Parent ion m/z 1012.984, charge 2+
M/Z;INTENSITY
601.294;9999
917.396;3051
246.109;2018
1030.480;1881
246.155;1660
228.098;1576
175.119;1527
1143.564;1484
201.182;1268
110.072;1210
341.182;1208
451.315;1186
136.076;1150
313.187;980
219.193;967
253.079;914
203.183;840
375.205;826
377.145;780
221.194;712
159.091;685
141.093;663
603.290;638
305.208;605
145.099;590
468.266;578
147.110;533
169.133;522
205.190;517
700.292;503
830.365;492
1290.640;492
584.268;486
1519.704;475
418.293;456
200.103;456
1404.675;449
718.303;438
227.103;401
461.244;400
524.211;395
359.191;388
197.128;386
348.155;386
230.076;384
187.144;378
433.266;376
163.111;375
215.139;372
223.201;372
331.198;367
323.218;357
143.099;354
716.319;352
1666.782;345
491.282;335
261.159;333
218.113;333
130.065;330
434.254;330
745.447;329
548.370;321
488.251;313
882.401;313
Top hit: SGTIFDNFLISNDPEEAR (secure, 99%)
PTMs: none
Molecular formula: C88H133N23O32
Monoisotopic mass: 2023.9487 Da
Explained intensity: 63%
Cleavages seen: 13 of 17
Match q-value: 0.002
Residues whose order the peaks leave open: S1-T3, P14-E16
Peaks accounted for: {"y5": 601.294, "y8": 917.396, "b3": 246.109, "y9": 1030.480, "y2": 246.155, "b3-H2O": 228.098, "y1": 175.119, "y10": 1143.564, "b4-H2O": 341.182, "int. NFL": 375.205, "int. FDN": 377.145, "y7": 830.365, "y11": 1290.640, "y5-NH3": 584.268, "y13": 1519.704, "y12": 1404.675, "b7-NH3": 718.303, "int. PE": 227.103, "int. FDNF": 524.211, "b4": 359.191, "int. TI-H2O": 197.128, "int. DN": 230.076, "int. TI-CO": 187.144, "int. TI": 215.139, "a4": 331.198, "y6": 716.319, "y14": 1666.782, "int. IF": 261.159, "a3": 218.113, "b5-H2O": 488.251, "b8": 882.401}

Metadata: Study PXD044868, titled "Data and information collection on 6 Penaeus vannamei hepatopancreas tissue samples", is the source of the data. The sample was sourced from Penaeus vannamei. The sample: material: hepatopancreas; treatment: white spot syndrome virus infection; time: 12 h post infection. The peptides result from digestion with trypsin. Measured on Q Exactive HF.